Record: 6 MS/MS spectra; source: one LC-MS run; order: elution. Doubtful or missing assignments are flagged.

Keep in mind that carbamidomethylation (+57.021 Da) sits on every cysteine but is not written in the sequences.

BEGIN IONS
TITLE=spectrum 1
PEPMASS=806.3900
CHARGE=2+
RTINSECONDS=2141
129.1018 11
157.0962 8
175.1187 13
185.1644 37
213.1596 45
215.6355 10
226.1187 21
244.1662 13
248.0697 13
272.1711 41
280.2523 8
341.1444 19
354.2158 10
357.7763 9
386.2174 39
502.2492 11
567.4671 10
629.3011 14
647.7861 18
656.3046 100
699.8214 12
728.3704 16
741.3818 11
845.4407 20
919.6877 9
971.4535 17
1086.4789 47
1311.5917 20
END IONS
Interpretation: VLSPQDQDVQDNPR as its M+1 isotope [highly likely, 90%]
Backbone bonds with an ion: 9 of 13
Protein's organism: Homo sapiens
Residues whose order the peaks leave open: V1-L2, P4-Q5, Q7-D8, Q10-D11
Ion assignments: 175.1187 is y1; 185.1644 is a2; 213.1596 is b2; 226.1187 is int PQ; 272.1711 is y2; 341.1444 is int PQD; 386.2174 is y3; 629.3011 is y5; 647.7861 is y11-NH3++; 656.3046 is y11++; 699.8214 is y12++; 728.3704 is y6; 971.4535 is y8; 1086.4789 is y9; 1311.5917 is y11

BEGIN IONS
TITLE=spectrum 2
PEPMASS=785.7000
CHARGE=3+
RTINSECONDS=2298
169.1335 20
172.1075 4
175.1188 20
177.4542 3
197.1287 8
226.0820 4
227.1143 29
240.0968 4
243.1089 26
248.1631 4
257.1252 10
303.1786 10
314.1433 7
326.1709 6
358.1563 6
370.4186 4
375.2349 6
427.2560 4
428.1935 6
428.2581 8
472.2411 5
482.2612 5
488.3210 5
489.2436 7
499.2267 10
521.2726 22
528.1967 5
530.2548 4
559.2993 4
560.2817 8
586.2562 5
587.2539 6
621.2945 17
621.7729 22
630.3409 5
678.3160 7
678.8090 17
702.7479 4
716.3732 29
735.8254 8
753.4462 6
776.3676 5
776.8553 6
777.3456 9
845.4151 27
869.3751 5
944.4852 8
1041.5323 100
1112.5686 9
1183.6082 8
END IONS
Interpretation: NQANACQQQQAAPVEGVAGEQR as its M+1 isotope [highly likely, 85%]
Backbone bonds with an ion: 14 of 21
Protein's organism: Homo sapiens
Residues whose order the peaks leave open: N1-Q2, C6-Q10, G16-V17, G19-E20
Ion assignments: 169.1335 is int PV-CO; 175.1188 is y1; 197.1287 is int PV; 226.0820 is b2-NH3; 243.1089 is b2; 257.1252 is int QQ; 303.1786 is y2; 314.1433 is b3; 326.1709 is int PVE; 428.1935 is b4; 482.2612 is int PVEGV; 489.2436 is y4; 499.2267 is b5; 521.2726 is y10++; 560.2817 is y5; 716.3732 is y7; 845.4151 is y8; 944.4852 is y9; 1041.5323 is y10; 1112.5686 is y11; 1183.6082 is y12

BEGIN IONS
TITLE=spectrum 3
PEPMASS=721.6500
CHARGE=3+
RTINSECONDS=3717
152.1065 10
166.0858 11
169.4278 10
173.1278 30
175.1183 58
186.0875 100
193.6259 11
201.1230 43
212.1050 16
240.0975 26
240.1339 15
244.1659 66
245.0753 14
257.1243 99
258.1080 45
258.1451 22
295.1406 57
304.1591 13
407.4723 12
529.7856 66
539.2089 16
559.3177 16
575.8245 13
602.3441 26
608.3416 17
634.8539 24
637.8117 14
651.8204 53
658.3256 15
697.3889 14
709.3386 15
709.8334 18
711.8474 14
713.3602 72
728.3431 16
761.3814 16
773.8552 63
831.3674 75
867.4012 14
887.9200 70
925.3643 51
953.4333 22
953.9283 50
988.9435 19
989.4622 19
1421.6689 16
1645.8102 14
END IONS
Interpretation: ANAMLDEDEDERVDEAALR as its M+1 isotope [more likely than not, 80%] / AN(+0.98)AMLDEDEDERVDEAALR [less likely, 10%]
Either deamidation, or the instrument picked a heavier isotope.
Protein's organism: Homo sapiens
Ion assignments for the first candidate: 175.1183 is y1; 186.0875 is b2; 240.0975 is b3-NH3; 245.0753 is int DE; 257.1243 is b3; 529.7856 is y9++; 559.3177 is y5; 651.8204 is y11++; 709.3386 is y12++; 773.8552 is y13++; 831.3674 is y14++; 887.9200 is y15++; 953.4333 is y16++; 953.9283 is y16++ isotope; 988.9435 is y17++

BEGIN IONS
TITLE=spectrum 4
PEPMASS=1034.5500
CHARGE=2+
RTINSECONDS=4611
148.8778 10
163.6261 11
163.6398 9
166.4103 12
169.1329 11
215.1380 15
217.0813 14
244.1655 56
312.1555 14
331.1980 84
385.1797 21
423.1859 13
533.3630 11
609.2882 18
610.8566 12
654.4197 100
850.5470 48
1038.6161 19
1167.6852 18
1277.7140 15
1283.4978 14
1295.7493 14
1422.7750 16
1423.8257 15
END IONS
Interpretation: ELSESVQQQSTPVPLISPK as its M+1 isotope [highly likely, 90%]
Backbone bonds with an ion: 6 of 18
Protein's organism: Homo sapiens
Residues whose order the peaks leave open: E1-V6, S10-T11, P12-V13, P14-I16, P18-K19
Ion assignments: 215.1380 is a2; 217.0813 is int SE; 244.1655 is y2; 312.1555 is b3-H2O; 331.1980 is y3; 654.4197 is y6; 850.5470 is y8; 1038.6161 is y10; 1277.7140 is y12-NH3; 1422.7750 is y13

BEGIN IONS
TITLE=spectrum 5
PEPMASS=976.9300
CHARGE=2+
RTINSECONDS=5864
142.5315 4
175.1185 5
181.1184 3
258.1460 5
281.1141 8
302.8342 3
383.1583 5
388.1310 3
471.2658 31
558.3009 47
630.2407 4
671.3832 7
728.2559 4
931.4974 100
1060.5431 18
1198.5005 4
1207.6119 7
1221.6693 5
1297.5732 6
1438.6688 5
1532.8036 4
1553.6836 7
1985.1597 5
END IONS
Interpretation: DGLN(+0.98)DDDFEPYLSPQAR [more likely than not, 65%] / DGLNDDDFEPYLSPQAR as its M+1 isotope [less likely, 25%]
Either deamidation, or the instrument picked a heavier isotope.
Protein's organism: Homo sapiens
Ion assignments for the first candidate: 175.1185 is y1; 258.1460 is a3; 383.1583 is b4-H2O; 471.2658 is y4; 558.3009 is y5; 671.3832 is y6; 931.4974 is y8; 1060.5431 is y9; 1207.6119 is y10

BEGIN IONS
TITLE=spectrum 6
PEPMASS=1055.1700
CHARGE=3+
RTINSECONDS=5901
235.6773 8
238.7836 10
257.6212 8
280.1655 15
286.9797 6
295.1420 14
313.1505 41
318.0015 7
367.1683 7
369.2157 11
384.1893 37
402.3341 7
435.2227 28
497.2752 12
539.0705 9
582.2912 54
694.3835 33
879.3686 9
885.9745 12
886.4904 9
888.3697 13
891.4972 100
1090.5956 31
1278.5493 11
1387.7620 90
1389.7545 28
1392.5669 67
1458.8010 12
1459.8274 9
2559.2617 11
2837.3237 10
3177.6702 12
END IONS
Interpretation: TPSTMENDSSNLDPSQAPSLAQPLVFSNSK as its M+1 isotope [about even, 60%]
Ion assignments: 295.1420 is int PSQ-H2O; 313.1505 is int PSQ; 369.2157 is int APSL; 384.1893 is int PSQA; 435.2227 is y4; 497.2752 is int PSLAQ; 582.2912 is y5; 694.3835 is y13++; 885.9745 is y17++; 891.4972 is y8; 1090.5956 is y10; 1387.7620 is y13; 1392.5669 is b13; 1458.8010 is y14

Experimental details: Organism of origin: Homo sapiens. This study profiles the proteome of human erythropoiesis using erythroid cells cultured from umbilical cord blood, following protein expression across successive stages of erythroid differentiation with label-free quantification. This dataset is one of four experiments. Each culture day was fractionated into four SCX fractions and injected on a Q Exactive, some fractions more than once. Conditions of this sample: material: erythroid cells differentiated from umbilical cord blood; fraction: SCX fraction 2; method: label-free, Q Exactive. The enzyme used for digestion was trypsin. These are HCD spectra.